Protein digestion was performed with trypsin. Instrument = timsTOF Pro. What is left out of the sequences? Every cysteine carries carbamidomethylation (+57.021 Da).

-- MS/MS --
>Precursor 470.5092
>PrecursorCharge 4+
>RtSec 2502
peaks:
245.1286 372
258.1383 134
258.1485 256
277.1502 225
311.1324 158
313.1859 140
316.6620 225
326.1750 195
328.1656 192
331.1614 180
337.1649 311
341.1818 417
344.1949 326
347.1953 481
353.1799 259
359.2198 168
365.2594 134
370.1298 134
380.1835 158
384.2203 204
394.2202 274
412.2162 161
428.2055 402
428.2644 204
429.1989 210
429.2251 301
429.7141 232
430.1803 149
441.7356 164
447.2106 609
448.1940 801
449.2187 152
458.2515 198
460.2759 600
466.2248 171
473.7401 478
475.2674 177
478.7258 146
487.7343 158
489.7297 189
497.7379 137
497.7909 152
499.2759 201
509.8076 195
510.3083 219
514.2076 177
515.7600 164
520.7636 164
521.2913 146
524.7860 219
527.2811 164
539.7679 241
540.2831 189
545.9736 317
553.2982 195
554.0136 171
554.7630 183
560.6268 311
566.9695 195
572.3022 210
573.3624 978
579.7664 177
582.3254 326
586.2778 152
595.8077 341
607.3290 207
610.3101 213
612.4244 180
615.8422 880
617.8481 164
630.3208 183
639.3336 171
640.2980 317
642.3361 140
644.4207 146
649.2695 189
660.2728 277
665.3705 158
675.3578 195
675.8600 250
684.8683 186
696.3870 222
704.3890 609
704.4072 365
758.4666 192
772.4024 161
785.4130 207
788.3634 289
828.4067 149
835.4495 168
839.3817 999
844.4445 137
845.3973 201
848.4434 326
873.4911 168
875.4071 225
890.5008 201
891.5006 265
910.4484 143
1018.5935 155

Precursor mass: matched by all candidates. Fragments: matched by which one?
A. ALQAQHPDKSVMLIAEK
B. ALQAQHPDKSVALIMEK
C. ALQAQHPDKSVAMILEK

Candidate A, ALQAQHPDKSVMLIAEK. The b and y ions that match come to 11 for A, 8 for B and 8 for C.

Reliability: 99%
Assigned peaks:
y5: 573.36
y11++: 615.84
y4: 460.28
y3: 347.20
int. PDK: 341.18
y6: 704.41
y6-NH3++: 344.19
int. AQH: 337.16
y2-H2O: 258.15
y12-NH3++: 675.86
b6-NH3++: 316.66
y9++ iso1: 510.31
y11-NH3++: 607.33
b4: 384.22
y13+++: 499.28
y8: 890.50
y9++: 509.81
y12-H2O++: 675.36
int. DKS: 331.16
y8-NH3: 873.49
int. PDKSV: 527.28
y9: 1018.59
b3: 313.19